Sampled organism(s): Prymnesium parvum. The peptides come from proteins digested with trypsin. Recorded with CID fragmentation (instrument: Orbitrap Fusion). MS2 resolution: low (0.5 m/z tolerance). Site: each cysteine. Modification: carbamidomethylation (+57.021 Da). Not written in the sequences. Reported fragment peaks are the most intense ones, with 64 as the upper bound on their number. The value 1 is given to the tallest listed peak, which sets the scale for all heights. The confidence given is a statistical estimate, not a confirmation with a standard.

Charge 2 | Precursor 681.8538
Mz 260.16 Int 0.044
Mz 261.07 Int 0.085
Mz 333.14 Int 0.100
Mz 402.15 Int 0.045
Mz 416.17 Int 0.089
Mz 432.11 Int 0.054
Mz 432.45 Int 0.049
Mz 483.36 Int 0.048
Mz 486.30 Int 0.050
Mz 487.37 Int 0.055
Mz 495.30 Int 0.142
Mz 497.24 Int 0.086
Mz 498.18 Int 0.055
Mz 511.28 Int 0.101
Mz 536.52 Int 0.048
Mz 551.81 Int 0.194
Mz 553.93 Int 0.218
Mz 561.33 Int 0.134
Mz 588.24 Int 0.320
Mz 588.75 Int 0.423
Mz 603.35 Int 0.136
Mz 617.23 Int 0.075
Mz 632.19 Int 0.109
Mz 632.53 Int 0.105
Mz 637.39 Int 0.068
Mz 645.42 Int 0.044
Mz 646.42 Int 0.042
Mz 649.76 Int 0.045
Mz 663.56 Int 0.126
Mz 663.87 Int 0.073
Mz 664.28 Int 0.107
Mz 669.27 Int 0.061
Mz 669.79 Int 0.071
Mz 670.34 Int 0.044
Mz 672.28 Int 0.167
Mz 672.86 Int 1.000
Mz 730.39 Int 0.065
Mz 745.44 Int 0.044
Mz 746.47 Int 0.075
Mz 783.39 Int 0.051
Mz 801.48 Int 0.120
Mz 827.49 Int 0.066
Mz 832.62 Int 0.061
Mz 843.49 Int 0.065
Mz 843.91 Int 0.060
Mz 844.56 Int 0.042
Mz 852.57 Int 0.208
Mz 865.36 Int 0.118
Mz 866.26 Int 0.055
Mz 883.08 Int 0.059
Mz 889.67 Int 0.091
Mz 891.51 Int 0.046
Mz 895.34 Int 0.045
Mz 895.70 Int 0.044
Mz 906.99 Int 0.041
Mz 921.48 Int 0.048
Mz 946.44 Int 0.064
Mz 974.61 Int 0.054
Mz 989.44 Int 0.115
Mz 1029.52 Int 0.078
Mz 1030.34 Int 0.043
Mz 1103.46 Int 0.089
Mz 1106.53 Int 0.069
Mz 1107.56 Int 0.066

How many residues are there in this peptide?
Its length is 11 residues.

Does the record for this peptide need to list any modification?
The answer is no.

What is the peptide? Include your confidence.
MEIHSQTYLIK (very strong, 99%)

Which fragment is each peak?
672.86 is parent-H2O 2+, 852.57 is y7, 551.81 is y9 2+, 495.30 is y8 2+, 989.44 is y8, 511.28 is b4, 1103.46 is b9, 261.07 is b2, 637.39 is y5, 827.49 is b7, 536.52 is y4, 483.36 is a4, 260.16 is y2

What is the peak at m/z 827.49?
At m/z 827.49 the ion is b7, which denotes the first 7 residues (MEIHSQT), charge 1+.